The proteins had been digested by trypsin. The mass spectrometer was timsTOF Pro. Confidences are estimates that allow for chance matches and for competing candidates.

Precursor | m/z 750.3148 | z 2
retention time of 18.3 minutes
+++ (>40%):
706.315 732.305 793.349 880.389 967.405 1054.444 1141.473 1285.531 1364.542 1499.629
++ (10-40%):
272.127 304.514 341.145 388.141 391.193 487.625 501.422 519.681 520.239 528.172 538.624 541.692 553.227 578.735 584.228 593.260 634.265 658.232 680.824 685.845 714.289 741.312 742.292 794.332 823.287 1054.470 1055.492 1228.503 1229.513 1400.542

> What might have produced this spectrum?
* VDGSSSSSSWEESR (confidence 99%)

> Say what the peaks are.
- b3+, 272.127
- b4-H2O+, 341.145
- y3+, 391.193
- y4+, 520.239
- y12-H2O++, 634.265
- y5+, 706.315
- precursor-H2O++, 741.312
- y6+, 793.349
- y7+, 880.389
- y8+, 967.405
- y9+, 1054.444
- y10+, 1141.473
- y11+, 1228.503
- y11+ M+1, 1229.513
- y12+, 1285.531
- y13+, 1400.542
- precursor+, 1499.629

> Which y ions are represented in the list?
y3, y4, y5, y6, y7, y8, y9, y10, y11, y12 and y13.